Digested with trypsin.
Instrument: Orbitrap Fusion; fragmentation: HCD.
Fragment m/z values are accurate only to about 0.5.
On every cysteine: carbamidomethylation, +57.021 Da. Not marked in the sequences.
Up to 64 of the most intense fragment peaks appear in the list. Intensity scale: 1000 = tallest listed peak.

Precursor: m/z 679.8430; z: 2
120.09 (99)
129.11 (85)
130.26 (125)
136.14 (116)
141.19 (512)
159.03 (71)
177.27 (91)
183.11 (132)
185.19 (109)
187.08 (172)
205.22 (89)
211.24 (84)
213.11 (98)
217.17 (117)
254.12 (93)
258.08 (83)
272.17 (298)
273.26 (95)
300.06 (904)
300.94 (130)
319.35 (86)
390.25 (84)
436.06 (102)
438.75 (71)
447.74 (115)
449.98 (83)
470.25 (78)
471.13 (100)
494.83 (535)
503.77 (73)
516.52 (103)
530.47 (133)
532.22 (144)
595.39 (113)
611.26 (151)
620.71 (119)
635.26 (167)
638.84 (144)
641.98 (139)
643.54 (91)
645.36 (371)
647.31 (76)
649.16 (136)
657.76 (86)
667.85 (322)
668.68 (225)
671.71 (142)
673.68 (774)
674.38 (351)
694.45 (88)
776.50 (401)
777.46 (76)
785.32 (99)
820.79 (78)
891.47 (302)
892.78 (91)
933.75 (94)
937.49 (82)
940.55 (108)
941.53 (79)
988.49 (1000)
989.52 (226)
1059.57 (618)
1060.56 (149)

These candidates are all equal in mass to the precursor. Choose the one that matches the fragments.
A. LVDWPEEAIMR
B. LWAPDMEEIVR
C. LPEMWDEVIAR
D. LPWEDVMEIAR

It's B: LWAPDMEEIVR. Matches (b and y ions) = 4 for A, 9 for B, 3 for C and 1 for D.

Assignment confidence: secure
What each peak is:
645.36: y5
776.50: y6
891.47: y7
988.49: y8
494.83: y8++
1059.57: y9
530.47: y9++
300.06: b2
272.17: a2
159.03: imm. W
777.46: y6 isotope
989.52: y8 isotope
1060.56: y9 isotope